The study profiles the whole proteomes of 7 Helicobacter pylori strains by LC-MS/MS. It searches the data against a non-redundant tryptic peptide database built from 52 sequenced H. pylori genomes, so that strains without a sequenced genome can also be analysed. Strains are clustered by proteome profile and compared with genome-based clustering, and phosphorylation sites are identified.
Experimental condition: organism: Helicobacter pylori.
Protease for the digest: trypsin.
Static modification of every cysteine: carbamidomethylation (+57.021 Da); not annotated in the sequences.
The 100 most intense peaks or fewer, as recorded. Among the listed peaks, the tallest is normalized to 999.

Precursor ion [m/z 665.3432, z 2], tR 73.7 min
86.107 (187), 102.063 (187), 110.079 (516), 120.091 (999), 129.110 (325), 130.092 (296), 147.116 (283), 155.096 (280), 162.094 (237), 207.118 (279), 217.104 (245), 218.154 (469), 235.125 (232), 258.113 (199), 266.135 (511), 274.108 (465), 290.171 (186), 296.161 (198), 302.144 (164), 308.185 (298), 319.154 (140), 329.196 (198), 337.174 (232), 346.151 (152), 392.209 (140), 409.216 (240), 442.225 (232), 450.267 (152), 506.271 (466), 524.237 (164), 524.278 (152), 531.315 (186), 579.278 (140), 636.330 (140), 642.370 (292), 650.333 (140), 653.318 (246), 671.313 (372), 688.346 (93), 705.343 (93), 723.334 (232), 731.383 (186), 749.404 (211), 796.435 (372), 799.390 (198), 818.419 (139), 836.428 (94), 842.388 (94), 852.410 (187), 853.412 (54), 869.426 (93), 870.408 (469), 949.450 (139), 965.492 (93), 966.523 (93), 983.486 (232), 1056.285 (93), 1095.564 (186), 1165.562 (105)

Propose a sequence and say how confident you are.
FSEGLHQALEAK - 99%

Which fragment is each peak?
531.32 -> y5 | 671.31 -> b6 | 796.44 -> y7 | 852.41 -> b8-18 | 853.41 -> b8-18 iso1 | 870.41 -> b8 | 965.49 -> b9-18 | 966.52 -> y9 | 983.49 -> b9 | 1095.56 -> y10 | 1165.56 -> b11-18

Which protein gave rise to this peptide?
Protein translocase subunit SecA (secA, O25475, Helicobacter pylori), residues 338 to 349.

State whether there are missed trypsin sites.
Missed sites: 0.